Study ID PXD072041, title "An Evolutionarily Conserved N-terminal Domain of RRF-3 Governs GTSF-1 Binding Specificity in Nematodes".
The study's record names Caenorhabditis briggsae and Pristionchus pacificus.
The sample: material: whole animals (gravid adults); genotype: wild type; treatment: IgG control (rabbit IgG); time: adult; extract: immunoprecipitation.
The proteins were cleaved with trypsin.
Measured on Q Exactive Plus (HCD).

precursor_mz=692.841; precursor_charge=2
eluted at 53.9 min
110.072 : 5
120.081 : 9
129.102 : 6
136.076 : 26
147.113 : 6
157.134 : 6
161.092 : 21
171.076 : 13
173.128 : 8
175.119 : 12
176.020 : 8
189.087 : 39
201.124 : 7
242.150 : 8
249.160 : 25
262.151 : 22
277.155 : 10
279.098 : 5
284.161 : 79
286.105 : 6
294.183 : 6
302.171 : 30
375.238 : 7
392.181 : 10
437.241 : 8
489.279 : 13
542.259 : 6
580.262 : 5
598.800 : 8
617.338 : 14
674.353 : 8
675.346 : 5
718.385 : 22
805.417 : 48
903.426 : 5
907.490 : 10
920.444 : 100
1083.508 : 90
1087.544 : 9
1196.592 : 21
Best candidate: TSLYDSTQNLSR (0.99)
PTMs: none | Explained intensity: 87% | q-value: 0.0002 | Source protein: Uncharacterized protein (WBGene00102280, A0A2A6CGN5) | Taxon: Pristionchus pacificus
What each peak is:
136.08 Imm-Y
161.09 a2
171.08 b2-H2O
173.13 int. SL-CO
175.12 y1
189.09 b2
201.12 int. SL
249.16 int. LY-CO
262.15 y2
277.16 int. LY
279.10 int. YD
284.16 b3-H2O
302.17 b3
375.24 y3
392.18 int. LYD
489.28 y4
542.26 y9++
580.26 b5
598.80 y10++
617.34 y5
718.39 y6
805.42 y7
903.43 y8-NH3
920.44 y8
1083.51 y9
1196.59 y10